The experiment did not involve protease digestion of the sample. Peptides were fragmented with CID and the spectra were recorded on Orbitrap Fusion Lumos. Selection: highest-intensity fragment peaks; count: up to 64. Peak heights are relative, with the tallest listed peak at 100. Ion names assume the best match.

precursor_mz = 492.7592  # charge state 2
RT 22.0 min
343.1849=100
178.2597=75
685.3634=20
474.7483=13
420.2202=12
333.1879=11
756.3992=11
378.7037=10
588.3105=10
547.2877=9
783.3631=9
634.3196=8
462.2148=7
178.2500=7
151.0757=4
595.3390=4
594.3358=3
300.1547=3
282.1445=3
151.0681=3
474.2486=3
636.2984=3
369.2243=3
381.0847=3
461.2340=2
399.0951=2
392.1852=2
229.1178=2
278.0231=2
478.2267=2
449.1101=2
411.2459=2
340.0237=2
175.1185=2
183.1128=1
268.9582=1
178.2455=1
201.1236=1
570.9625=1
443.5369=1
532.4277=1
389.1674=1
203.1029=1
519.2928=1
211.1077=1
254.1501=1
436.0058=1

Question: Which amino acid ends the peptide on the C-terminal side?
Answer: The residue is arginine (R).

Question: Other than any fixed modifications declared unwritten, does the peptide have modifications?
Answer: No, none to report.

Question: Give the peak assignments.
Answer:
175.12 → y1
333.19 → y3
420.22 → y4
588.31 → y6
685.36 → y7
343.18 → y7^2
756.40 → y8
378.70 → y8^2
229.12 → b2
300.15 → b3
211.11 → b2-H2O
282.14 → b3-H2O
547.29 → b6-H2O
634.32 → b7-H2O
201.12 → a2

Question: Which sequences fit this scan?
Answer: EVAPPASGTR [high, 99%]

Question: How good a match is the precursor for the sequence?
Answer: +0.2 ppm, based on a calculated m/z of 492.7591.

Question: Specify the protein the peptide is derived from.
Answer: Endophilin-B2 (SH3GLB2, Q9NR46), residues 329 to 338.

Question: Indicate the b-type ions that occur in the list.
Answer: b2 and b3.

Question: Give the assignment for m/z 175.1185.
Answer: Peak m/z 175.1185 -> y1: the last residue (R), charge 1+.